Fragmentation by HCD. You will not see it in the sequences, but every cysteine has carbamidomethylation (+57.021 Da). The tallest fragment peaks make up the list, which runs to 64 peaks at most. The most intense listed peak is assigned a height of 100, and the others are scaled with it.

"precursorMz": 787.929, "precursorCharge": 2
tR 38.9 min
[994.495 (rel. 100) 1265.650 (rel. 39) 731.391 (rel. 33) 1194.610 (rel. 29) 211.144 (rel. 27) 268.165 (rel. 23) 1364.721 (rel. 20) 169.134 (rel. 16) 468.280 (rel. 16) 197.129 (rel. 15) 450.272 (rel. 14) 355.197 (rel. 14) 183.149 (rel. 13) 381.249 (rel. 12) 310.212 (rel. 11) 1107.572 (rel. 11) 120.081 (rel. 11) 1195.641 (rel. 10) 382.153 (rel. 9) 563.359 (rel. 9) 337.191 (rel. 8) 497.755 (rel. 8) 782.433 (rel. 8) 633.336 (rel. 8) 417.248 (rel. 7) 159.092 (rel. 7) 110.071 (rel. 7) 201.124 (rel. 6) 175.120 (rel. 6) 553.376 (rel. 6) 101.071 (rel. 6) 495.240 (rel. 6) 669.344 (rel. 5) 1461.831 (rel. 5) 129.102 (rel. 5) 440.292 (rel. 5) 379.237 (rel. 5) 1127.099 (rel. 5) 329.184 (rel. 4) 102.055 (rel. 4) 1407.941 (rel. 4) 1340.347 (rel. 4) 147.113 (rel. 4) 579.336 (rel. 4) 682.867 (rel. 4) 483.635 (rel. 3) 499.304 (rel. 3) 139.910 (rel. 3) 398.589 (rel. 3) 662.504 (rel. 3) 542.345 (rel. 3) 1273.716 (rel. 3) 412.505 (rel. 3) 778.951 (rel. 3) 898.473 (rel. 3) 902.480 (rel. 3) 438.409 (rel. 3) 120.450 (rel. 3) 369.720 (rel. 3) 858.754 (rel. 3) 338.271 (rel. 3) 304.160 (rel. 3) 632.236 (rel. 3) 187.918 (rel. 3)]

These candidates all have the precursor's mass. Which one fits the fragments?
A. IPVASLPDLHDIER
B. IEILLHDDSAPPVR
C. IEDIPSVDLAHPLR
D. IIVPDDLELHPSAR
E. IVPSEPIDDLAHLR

Chosen: A (IPVASLPDLHDIER). Number of matched b and y ions: 17 for A, 3 for B, 2 for C, 2 for D and 5 for E.

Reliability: 99%
Assignments: {"Imm-E": 102.06, "Imm-H": 110.07, "internal PV-28": 169.13, "y1": 175.12, "a2": 183.15, "internal PV": 197.13, "internal SL": 201.12, "b2": 211.14, "internal PVA": 268.17, "y2": 304.16, "b3": 310.21, "internal PVAS": 355.20, "b4": 381.25, "y3": 417.25, "b5-18": 450.27, "b5": 468.28, "y8^2": 497.76, "b6-18": 563.36, "y11^2": 633.34, "y5": 669.34, "y12^2": 682.87, "y13^2": 731.39, "y8": 994.50, "y9": 1107.57, "y10": 1194.61, "y11": 1265.65, "y12": 1364.72}